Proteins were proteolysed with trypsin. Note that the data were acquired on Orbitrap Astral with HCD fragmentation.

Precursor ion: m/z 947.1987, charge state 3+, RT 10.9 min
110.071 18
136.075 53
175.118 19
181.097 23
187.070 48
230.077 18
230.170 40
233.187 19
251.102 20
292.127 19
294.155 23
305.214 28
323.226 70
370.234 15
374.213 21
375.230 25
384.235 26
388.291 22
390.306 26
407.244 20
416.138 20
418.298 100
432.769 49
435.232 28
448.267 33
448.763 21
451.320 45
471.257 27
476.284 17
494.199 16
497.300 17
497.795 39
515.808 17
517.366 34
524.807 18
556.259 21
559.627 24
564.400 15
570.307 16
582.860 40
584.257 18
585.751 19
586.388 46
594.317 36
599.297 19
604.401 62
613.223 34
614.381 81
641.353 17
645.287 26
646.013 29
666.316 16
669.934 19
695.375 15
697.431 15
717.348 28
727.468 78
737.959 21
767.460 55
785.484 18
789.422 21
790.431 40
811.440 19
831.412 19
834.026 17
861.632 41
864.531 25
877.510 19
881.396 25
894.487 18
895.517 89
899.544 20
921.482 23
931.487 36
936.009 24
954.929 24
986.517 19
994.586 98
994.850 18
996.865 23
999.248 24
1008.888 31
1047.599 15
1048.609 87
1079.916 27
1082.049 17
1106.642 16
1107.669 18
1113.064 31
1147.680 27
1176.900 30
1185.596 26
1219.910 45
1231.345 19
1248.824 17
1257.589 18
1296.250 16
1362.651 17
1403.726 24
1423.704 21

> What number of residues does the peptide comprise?
The peptide has 20 residues.

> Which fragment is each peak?
451.32 -> y1, 614.38 -> y2, 727.47 -> y3, 864.53 -> y4, 432.77 -> y4^2+, 476.28 -> y5^2+, 1048.61 -> y6, 524.81 -> y6^2+, 1147.68 -> y7, 418.30 -> b1, 517.37 -> b2, 604.40 -> b3, 767.46 -> b4, 895.52 -> b5, 994.59 -> b6, 1107.67 -> b7, 515.81 -> y6-H2O^2+, 586.39 -> b3-H2O, 877.51 -> b5-H2O, 390.31 -> a1, 416.14 -> GEDN internal, 435.23 -> PSHL internal, 110.07 -> H immonium, 136.08 -> Y immonium, 305.21 -> intact tag

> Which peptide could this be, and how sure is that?
(tmtpro)-IVSYQVIGEDNVAVPSHLYK(tmtpro)
Assignment confidence: 0.99

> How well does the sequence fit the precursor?
theoretical_mz=947.1998; error=-1.2 ppm.

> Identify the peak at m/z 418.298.
What appears at m/z 418.298 is b1, namely the first residue (I), charge 1+.

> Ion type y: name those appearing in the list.
y1, y2, y3, y4, y5, y6 and y7.

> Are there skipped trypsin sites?
No site was missed.